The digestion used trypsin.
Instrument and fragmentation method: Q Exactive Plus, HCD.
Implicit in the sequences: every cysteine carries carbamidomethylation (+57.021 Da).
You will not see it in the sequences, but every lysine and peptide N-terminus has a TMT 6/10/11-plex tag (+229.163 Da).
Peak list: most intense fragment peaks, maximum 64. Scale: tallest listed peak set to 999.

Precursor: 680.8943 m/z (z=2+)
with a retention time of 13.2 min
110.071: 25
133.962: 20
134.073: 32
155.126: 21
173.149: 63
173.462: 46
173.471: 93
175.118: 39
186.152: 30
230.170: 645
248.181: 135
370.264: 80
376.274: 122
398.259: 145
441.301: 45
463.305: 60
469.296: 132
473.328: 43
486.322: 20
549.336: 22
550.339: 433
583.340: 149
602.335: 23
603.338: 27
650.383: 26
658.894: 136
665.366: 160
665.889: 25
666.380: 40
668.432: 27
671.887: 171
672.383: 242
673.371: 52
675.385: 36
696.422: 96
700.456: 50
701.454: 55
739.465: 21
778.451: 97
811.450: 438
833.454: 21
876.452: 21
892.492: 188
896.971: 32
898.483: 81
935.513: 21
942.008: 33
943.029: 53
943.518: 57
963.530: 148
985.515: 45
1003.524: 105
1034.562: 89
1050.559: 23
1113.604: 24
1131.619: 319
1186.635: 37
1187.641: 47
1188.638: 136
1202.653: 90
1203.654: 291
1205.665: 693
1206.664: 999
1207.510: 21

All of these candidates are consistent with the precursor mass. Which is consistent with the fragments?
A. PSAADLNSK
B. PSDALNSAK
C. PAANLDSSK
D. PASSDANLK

C
Matched b and y fragment ions: 5 for A, 3 for B, 15 for C and 5 for D.

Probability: 0.99
Assignments: 230.170 tag ion | 370.264 a2 | 376.274 y1 | 398.259 b2 | 441.301 a3 | 463.305 y2 | 469.296 b3 | 550.339 y3 | 583.340 b4 | 665.366 y4 | 668.432 a5 | 671.887 p-H2O++ | 672.383 p-NH3++ | 696.422 b5 | 778.451 y5 | 811.450 b6 | 892.492 y6 | 898.483 b7 | 963.530 y7 | 985.515 b8 | 1034.562 y8